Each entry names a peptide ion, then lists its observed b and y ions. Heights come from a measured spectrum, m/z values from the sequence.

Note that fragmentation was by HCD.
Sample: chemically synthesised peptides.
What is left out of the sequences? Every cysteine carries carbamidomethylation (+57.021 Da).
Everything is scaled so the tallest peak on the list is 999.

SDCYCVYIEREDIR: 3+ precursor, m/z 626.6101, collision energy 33
175.119;90[y1]  203.066;120[b2]  288.203;999[y2]  344.690;20[y5²⁺]  363.097;110[b3]  403.230;10[y3]  409.212;20[y6²⁺]  465.754;30[y7²⁺]
547.285;120[y8²⁺]  596.820;130[y9²⁺]  676.835;450[y10²⁺]  688.374;10[y5]  758.367;390[y11²⁺]  838.382;300[y12²⁺]  895.895;40[y13²⁺]

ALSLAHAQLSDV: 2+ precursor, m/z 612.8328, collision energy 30
118.086;460[y1]  185.128;669[b2]  233.113;999[y2]  272.160;190[b3]  320.145;270[y3]  385.245;30[b4]  396.722;110[b8²⁺]  433.229;90[y4]
453.264;50[b9²⁺]  456.282;30[b5]  496.780;50[b10²⁺]  554.293;60[b11²⁺]  561.288;20[y5]  593.341;180[b6]  632.325;20[y6]  664.378;280[b7]
769.384;100[y7]  792.436;849[b8]  840.421;120[y8]  905.520;609[b9]  953.505;80[y9]  992.552;320[b10]  1040.537;569[y10]  1107.579;490[b11]

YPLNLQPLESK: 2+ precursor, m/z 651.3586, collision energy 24
234.145;375[y2]  261.123;250[b2]  569.827;999[y10²⁺]  573.324;500[y5]  701.383;125[y6]  729.393;250[b6]  814.467;125[y7]  928.510;250[y8]
1041.594;250[y9]  1068.572;125[b9]

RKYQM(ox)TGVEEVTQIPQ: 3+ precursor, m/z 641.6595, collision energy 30
147.076;120[y1]  244.129;999[y2]  357.213;20[y3]  555.274;30[b9²⁺]  619.795;110[b10²⁺]  669.330;90[b11²⁺]  719.853;60[b12²⁺]  783.883;130[b13²⁺]
840.425;50[b14²⁺]  980.498;20[b8]  1109.541;10[b9]  1238.583;10[b10]

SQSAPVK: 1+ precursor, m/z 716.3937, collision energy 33
147.113;150[y1]  216.098;190[b2]  246.181;60[y2]  303.130;110[b3]  343.234;999[y3]  374.167;50[b4]  414.271;140[y4]  471.220;30[b5]
501.303;160[y5]  570.288;20[b6]  629.362;20[y6]

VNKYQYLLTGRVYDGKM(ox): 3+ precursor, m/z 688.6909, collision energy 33
166.053;999[y1]  214.119;210[b2]  294.148;100[y2]  342.214;100[b3]  351.170;380[y3]  466.197;80[y4]  471.229;40[y8²⁺]  505.277;260[b4]
521.753;90[y9²⁺]  578.295;150[y10²⁺]  629.260;50[y5]  633.336;70[b5]  634.837;110[y11²⁺]  668.872;30[b11²⁺]  716.369;200[y12²⁺]  780.398;240[y13²⁺]
796.399;50[b6]  857.452;90[b14²⁺]  861.930;400[y14²⁺]  885.962;50[b15²⁺]  925.977;130[y15²⁺]  941.451;140[y8]  950.010;60[b16²⁺]  1042.499;200[y9]
1155.583;170[y10]  1268.667;110[y11]  1431.730;50[y12]

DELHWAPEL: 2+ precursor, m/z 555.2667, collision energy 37
132.102;639[y1]  245.077;110[b2]  248.114;30[b4²⁺]  261.145;30[y2]  358.197;280[y3]  495.220;919[b4]  681.299;569[b5]  752.336;999[b6]
849.389;40[b7]  978.432;60[b8]

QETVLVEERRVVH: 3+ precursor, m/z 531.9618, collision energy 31
156.077;999[y1]  258.108;70[b2]  333.712;90[y5²⁺]  359.156;20[b3]  398.233;110[y6²⁺]  462.754;70[y7²⁺]  512.288;280[y8²⁺]  568.830;749[y9²⁺]
618.365;270[y10²⁺]  668.888;559[y11²⁺]  733.410;110[y12²⁺]

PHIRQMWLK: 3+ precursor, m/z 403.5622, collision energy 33
147.113;999[y1]  235.119;830[b2]  252.656;39[b4²⁺]  260.197;350[y2]  316.685;324[b5²⁺]  348.203;26[b3]  382.205;376[b6²⁺]  431.242;65[y6²⁺]
446.276;104[y3]  475.245;182[b7²⁺]  487.784;363[y7²⁺]  504.304;52[b4]  531.787;39[b8²⁺]  556.313;726[y8²⁺]  577.317;39[y4]  632.363;130[b5]
705.375;26[y5]  763.403;363[b6]  861.476;130[y6]  949.482;156[b7]  974.560;91[y7]

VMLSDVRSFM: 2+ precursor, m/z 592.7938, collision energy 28
150.058;60[y1]  231.116;649[b2]  297.127;20[y2]  344.200;90[b3]  431.232;20[b4]  477.739;80[y8²⁺]  540.260;60[y4]  543.260;50[y9²⁺]
546.259;20[b5]  639.328;230[y5]  754.355;150[y6]  801.429;10[b7]  841.387;609[y7]  888.461;20[b8]  954.471;999[y8]  1035.529;40[b9]
1085.512;120[y9]

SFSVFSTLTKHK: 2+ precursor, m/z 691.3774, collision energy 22
147.113;509[y1]  235.108;260[b2]  284.172;509[y2]  322.140;260[b3]  412.267;100[y3]  421.208;130[b4]  481.277;90[y8²⁺]  513.314;170[y4]
530.811;170[y9²⁺]  568.277;100[b5]  574.327;999[y10²⁺]  618.325;240[b11²⁺]  626.398;110[y5]  647.861;90[y11²⁺]  727.446;160[y6]  814.478;559[y7]
961.547;699[y8]  1060.615;110[y9]  1098.583;90[b10]  1147.647;749[y10]

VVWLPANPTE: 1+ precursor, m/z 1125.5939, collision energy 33
199.144;150[b2]  249.108;70[y2]  346.161;629[y3]  385.223;809[b3]  460.204;220[y4]  498.307;210[b4]  628.294;999[y6]  741.378;160[y7]
780.440;50[b7]

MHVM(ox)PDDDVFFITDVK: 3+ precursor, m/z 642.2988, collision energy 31
147.113;200[y1]  246.181;500[y2]  269.107;140[b2]  361.208;170[y3]  364.149;20[b6²⁺]  368.175;290[b3]  421.662;50[b7²⁺]  435.242;60[y7²⁺]
462.256;539[y4]  479.176;100[b8²⁺]  515.211;709[b4]  528.710;30[b9²⁺]  575.340;899[y5]  602.244;30[b10²⁺]  722.408;999[y6]  727.290;70[b6]
842.317;110[b7]  869.477;909[y7]  957.344;999[b8]  968.545;30[y8]  1056.412;599[b9]  1083.572;20[y9]  1198.599;30[y10]  1203.481;140[b10]